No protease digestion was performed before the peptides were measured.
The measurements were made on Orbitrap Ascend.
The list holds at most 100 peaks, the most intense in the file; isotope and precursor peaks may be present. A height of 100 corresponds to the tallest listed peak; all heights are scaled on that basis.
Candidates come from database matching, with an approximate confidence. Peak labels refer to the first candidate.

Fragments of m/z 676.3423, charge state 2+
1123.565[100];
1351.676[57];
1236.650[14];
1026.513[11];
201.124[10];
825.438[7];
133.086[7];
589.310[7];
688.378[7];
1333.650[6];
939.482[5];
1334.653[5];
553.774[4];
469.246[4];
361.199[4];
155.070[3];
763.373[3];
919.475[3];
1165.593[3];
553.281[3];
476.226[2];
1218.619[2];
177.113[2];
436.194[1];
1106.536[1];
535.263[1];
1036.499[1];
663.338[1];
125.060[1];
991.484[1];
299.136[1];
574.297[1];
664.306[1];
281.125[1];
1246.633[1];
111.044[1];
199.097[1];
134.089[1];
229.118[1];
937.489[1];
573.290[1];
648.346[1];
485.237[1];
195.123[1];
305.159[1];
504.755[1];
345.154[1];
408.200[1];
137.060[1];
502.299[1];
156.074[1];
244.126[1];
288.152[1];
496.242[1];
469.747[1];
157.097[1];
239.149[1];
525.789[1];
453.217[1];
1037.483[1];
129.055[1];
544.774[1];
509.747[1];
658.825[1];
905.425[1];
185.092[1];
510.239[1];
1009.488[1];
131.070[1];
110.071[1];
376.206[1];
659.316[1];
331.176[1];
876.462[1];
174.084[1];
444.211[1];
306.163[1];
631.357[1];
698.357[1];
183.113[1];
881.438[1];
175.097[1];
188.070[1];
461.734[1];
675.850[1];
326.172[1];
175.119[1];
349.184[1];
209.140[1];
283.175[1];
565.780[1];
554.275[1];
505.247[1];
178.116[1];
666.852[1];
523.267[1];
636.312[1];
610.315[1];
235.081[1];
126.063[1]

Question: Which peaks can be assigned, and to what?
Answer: 361.199 y2 +RW; 476.226 y3 +D; 589.310 y4 +I; 688.378 y5 +V; 825.438 y6 +H; 939.482 y7 +N; 1026.513 y8 +S; 1123.565 y9 +P; 1236.650 y10 +L; 229.118 b2 +DL; 326.172 b3 +P; 664.306 b6 +SNH; 763.373 b7 +V; 876.462 b8 +I; 991.484 b9 +D; 496.242 b9²⁺; 574.297 b10²⁺ +R; 461.734 y7-NH3²⁺; 1009.488 y8-NH3; 504.755 y8-H2O²⁺; 505.247 y8-NH3²⁺; 1106.536 y9-NH3; 553.281 y9-H2O²⁺; 553.774 y9-NH3²⁺; 610.315 y10-NH3²⁺; 565.780 b10-NH3²⁺; 201.124 a2; 636.312 a6; 1351.676 p; 157.097 PS-CO internal; 185.092 PS internal; 281.125 PSN-H2O internal; 299.136 PSN internal; 436.194 PSNH internal; 535.263 PSNHV internal; 648.346 PSNHVI internal; 110.071 imm H; 554.275 y9-NH3²⁺ 13C

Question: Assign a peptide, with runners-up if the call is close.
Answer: DLPSNHVIDRW
Estimated probability: 0.99

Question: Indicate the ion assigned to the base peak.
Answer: The ion at m/z 1123.565 is y9, corresponding to the last 9 residues (PSNHVIDRW), charge 1+.

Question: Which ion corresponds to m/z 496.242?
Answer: It is b9²⁺ at m/z 496.242: the first 9 residues (DLPSNHVID), charge 2+.

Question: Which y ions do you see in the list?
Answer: y2, y3, y4, y5, y6, y7, y8, y9 and y10.